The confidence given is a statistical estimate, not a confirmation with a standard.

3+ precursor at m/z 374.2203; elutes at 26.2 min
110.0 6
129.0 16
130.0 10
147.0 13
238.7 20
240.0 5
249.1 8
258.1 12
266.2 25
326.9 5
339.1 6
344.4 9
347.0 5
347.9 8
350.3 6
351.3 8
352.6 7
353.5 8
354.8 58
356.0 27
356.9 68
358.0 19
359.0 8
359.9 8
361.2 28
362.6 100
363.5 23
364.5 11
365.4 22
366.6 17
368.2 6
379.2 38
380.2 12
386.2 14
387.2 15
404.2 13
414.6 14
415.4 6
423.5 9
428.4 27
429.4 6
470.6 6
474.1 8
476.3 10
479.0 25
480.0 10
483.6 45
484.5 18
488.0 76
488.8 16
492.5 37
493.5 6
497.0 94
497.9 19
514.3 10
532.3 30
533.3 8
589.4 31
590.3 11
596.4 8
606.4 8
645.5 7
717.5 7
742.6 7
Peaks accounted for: 147.0 is y1 | 404.2 is y3 | 532.3 is y4 | 645.5 is y5 | 742.6 is y6 | 428.4 is y7^2 | 492.5 is y8^2 | 266.2 is b2 | 379.2 is b3 | 476.3 is b4 | 238.7 is b4^2 | 589.4 is b5 | 717.5 is b6 | 423.5 is b7^2 | 488.0 is b8^2 | 129.0 is y1-18 | 386.2 is y3-18 | 387.2 is y3-17 | 249.1 is b2-17 | 361.2 is b3-18 | 350.3 is b6-18^2 | 479.0 is b8-18^2 | 380.2 is b3 iso1 | 533.3 is y4 iso1 | 590.3 is b5 iso1
Peptide candidates:
1. HQLPLKQEK (99%)
Modified residues: none
Chemical formula: C50H85N15O14
Theoretical neutral mass: 1119.6400 Da
Bonds covered: 8 of 8
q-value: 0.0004
Residues the ladder does not order: none

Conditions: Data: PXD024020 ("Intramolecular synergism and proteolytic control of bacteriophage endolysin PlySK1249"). Organisms in this study: Streptococcus agalactiae FSL S3-026 and Streptococcus dysgalactiae subsp. equisimilis SK1249. The proteins were cleaved with trypsin. Expect fragment mass errors of up to 0.5 m/z.